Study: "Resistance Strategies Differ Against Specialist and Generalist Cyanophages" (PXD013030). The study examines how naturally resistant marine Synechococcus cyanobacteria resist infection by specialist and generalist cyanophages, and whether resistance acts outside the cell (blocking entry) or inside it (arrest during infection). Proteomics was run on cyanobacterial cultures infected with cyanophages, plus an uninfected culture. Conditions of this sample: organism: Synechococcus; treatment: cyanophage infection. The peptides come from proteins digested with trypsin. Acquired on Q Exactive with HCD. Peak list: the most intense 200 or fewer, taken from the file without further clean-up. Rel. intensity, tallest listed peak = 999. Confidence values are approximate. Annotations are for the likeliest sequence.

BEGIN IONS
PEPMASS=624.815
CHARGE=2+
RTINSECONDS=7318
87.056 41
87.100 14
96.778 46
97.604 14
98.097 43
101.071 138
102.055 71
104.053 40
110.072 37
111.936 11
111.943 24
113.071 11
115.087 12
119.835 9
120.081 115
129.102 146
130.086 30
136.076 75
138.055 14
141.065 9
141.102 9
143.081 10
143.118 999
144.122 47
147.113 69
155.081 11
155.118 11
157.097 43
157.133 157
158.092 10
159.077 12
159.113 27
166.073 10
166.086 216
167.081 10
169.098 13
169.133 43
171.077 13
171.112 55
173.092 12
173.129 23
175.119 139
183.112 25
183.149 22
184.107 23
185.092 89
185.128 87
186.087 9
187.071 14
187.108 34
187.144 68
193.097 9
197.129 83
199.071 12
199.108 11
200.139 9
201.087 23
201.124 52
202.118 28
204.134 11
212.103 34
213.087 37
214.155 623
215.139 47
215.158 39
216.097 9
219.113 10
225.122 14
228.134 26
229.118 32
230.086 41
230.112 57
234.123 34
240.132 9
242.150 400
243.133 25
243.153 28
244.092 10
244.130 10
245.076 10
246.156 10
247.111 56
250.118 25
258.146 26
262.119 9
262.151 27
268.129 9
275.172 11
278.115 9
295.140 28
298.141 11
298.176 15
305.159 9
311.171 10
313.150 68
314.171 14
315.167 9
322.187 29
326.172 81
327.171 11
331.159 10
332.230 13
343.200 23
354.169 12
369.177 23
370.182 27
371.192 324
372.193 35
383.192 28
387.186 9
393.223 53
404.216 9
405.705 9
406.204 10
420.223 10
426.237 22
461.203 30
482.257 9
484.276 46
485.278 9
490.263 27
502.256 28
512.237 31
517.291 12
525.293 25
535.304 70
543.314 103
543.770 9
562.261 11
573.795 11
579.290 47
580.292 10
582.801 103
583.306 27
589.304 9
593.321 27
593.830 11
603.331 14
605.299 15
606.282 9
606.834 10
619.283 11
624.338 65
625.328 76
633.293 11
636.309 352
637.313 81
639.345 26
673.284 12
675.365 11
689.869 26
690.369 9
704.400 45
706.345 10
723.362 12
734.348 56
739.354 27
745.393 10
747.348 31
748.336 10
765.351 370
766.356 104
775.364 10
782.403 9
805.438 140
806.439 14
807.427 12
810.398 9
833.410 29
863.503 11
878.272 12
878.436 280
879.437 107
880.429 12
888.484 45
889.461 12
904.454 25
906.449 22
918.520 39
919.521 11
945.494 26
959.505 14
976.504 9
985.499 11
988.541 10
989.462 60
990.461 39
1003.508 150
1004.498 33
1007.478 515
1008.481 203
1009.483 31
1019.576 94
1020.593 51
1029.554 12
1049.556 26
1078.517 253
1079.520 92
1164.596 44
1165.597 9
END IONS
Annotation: 143.118 -> a1, 214.155 -> a2, 1007.478 -> y9, 242.150 -> b2, 765.351 -> y7, 636.309 -> y6, 371.192 -> b3, 878.436 -> y8, 1078.517 -> y10, 1008.481 -> y9 M+1, 175.119 -> y1, 120.081 -> imm. F, 879.437 -> y8 M+1, 766.356 -> y7 M+1, 1079.520 -> y10 M+1, 637.313 -> y6 M+1, 102.055 -> imm. E, 989.462 -> y9-H2O, 171.112 -> b1, 393.223 -> y3, 215.139 -> internal EL-CO, 579.290 -> y5, 144.122 -> a1 M+1, 484.276 -> b4, 990.461 -> y9-H2O M+1, 215.158 -> a2 M+1, 372.193 -> b3 M+1, 1009.483 -> y9 M+2, 747.348 -> y7-H2O, 322.187 -> y2, 243.153 -> b2 M+1, 243.133 -> internal EL, 201.087 -> internal AE, 343.200 -> a3, 187.071 -> internal EG, 314.171 -> internal AEL, 225.122 -> internal EL-H2O, 159.077 -> internal EG-CO, 173.092 -> internal AE-CO, 619.283 -> y6-NH3, 562.261 -> y5-NH3, 158.092 -> y1-NH3, 244.092 -> internal EGG, 580.292 -> y5 M+1, 219.113 -> internal AF, 305.159 -> y2-NH3, 485.278 -> b4 M+1
Possible identities:
  [+57.0215]-LAELEGGEAFR 80%
Measured neutral mass: 1247.615 Da